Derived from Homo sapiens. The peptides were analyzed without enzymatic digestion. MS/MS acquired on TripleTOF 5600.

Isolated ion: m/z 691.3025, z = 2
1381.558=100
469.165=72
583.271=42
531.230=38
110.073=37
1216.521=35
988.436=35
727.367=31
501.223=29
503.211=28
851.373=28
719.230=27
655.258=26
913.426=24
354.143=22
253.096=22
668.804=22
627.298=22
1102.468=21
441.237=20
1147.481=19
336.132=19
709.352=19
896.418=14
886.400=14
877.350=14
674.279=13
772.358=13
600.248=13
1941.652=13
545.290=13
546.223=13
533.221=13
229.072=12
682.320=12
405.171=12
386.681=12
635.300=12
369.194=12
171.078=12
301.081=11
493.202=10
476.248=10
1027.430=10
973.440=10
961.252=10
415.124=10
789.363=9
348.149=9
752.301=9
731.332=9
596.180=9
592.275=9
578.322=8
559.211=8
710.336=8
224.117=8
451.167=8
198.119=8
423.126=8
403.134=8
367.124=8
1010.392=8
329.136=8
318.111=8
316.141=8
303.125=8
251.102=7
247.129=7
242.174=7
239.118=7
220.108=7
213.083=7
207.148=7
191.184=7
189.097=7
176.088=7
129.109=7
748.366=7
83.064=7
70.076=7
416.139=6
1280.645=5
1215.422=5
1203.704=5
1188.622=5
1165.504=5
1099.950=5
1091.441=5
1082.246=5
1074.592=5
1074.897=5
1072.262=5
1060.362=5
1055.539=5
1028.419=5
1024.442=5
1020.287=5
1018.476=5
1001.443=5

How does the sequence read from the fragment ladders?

A precursor at m/z 691.3025 with charge 2+ means a neutral mass of 1380.590 Da.

y-ion ladder, read starting at the C-terminus, from H2O plus a proton (19.018):
y ion 531.230: +512.212 = an unresolved gap
y ion 913.426: +382.196 = an unresolved gap
y ion 1165.504: +252.078 = maybe D + H; order not shown
Remainder from the last y ion to MH+: 216.09 = maybe C + L/I, or D + T, or E + S; order not shown

b series | from N-terminus | start H+ (1.007):
b ion 354.143: +353.136 = an unresolved gap
b ion 469.165: +115.022 = D
b ion 655.258: +186.093 = W
b ion 752.301: +97.043 = P
b ion 851.373: +99.072 = V
b ion 988.436: +137.063 = H
b ion 1102.468: +114.032 = N
b ion 1216.521: +114.053 = N
(MH+ - H2O) less the final b ion: 147.07 = F

Given the precursor mass, the b ion at 354.143 and the y ion at 1165.504 break bonds that are 137.04 apart: H

These singly charged ions give only part of the sequence: [216.09]HDWPVHNNF.

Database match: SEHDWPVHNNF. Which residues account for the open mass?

216.09 Da is SE, whose residues add up to 216.075.
Whole peptide: calculated 1380.585 Da, measured 1380.590.

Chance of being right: 0.99
Peak identities: 469.17 b4, 583.27 y9^2, 531.23 y4, 110.07 immonium H, 1216.52 b10, 988.44 b8, 851.37 b7, 655.26 b5, 913.43 y7, 354.14 b3, 1102.47 b9, 336.13 b3-H2O, 896.42 y7-NH3, 600.25 b10-NH3^2, 752.30 b6, 710.34 y6-NH3, 1165.50 y9